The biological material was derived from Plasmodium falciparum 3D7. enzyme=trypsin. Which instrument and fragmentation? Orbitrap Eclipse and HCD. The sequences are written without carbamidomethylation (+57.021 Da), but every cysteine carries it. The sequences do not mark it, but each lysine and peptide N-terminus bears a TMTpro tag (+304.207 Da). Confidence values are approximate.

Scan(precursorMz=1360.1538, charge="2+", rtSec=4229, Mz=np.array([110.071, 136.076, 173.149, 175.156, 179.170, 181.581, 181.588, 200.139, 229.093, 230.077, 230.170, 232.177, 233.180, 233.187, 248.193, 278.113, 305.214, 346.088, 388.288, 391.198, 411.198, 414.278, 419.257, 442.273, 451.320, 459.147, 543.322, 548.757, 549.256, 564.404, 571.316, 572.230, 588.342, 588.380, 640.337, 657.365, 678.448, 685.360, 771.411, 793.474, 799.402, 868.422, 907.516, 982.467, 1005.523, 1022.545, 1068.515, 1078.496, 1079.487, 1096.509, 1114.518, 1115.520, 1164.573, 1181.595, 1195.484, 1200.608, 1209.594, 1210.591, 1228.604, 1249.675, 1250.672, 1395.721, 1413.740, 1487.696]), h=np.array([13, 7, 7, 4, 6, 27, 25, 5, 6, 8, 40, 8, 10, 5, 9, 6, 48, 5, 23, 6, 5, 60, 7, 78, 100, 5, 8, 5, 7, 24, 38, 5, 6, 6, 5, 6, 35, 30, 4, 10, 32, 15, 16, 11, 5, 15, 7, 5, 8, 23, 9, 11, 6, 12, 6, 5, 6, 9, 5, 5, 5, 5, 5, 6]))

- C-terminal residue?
  Residue: lysine (K).

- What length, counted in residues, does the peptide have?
  The peptide is 17 residues long.

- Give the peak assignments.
  y1+ +K	451.320
y2+ +I	564.404
y3+ +N	678.448
y4+ +D	793.474
y5+ +N	907.516
y6+ +D	1022.545
y8+ +NI	1249.675
b1+ +H	442.273
b2+ +E	571.316
b3+ +N	685.360
b4+ +N	799.402
y6-NH3+	1005.523
b5-H3PO4+	868.422
b6-H3PO4+	982.467
b7-H3PO4+	1096.509
b8-H3PO4+	1209.594
a1+	414.278
a2+	543.322
a3+	657.365
a4+	771.411
internal NN	229.093
internal DN	230.077
internal YN	278.113
internal NIY	391.198
internal DNDN	459.147
imm. H	110.071
imm. Y	136.076
intact tag	305.214
b8-H3PO4+ isotope	1210.591
y8+ isotope	1250.672

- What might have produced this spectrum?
  - HENNS[+79.9663]NNIYNIDNDNIK (high, 95%)

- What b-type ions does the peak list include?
  b1, b2, b3 and b4.

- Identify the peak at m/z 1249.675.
  m/z 1249.675 is labelled y8+, which refers to the last 8 residues (NIDNDNIK), charge 1+.